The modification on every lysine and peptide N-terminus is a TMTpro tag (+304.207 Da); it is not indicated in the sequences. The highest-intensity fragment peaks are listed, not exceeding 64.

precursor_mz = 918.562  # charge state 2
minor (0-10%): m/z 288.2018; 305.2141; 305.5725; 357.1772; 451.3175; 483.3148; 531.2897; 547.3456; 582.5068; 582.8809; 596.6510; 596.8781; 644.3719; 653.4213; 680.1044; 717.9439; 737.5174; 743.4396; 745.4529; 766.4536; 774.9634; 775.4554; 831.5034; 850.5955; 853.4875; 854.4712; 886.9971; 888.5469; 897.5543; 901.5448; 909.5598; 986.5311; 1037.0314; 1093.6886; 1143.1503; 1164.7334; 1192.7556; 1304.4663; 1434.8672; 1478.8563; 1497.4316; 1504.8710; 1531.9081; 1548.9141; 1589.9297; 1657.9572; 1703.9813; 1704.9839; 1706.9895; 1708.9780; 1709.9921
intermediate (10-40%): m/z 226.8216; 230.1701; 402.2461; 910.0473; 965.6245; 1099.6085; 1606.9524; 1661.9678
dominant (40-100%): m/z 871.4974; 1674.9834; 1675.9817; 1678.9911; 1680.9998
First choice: KIDQVLENIR
Est. probability: 99%
Formula: C69[13C]14H144N18[15N]4O23
Theoretical neutral mass: 1835.1126 Da
Bonds covered: 9 of 9
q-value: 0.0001
Protein: Trigger factor (tig, Q6MH01)
Position in protein: 136-145
Species: Bdellovibrio bacteriovorus
Fragment ions: y2 288.2018, y3 402.2461, y4 531.2897, y5 644.3719, y6 743.4396, y7 871.4974, y8 986.5311, y9 1099.6085, b1 737.5174, b2 850.5955, b3 965.6245, b4 1093.6886, b5 1192.7556, b5(2+) 596.8781, b6(2+) 653.4213, b7 1434.8672, b7(2+) 717.9439, b8 1548.9141, b8(2+) 774.9634, b9(2+) 831.5034, y7-H2O 853.4875, y7-NH3 854.4712, b8-NH3 1531.9081, b8-NH3(2+) 766.4536, p-H2O(2+) 909.5598, p-NH3(2+) 910.0473, int(IDQ) 357.1772, cleaved tag 305.2141

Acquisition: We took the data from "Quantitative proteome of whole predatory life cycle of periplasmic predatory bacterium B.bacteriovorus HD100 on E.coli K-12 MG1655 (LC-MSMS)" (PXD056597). In terms of species, the sample is from Bdellovibrio bacteriovorus HD100. The sample: strain: HD100 and K-12 MG1655; material: cell pellet; genotype: wild type; medium: Ca/HEPES buffer. Digestion protease: trypsin. The instrument was Orbitrap Fusion Lumos.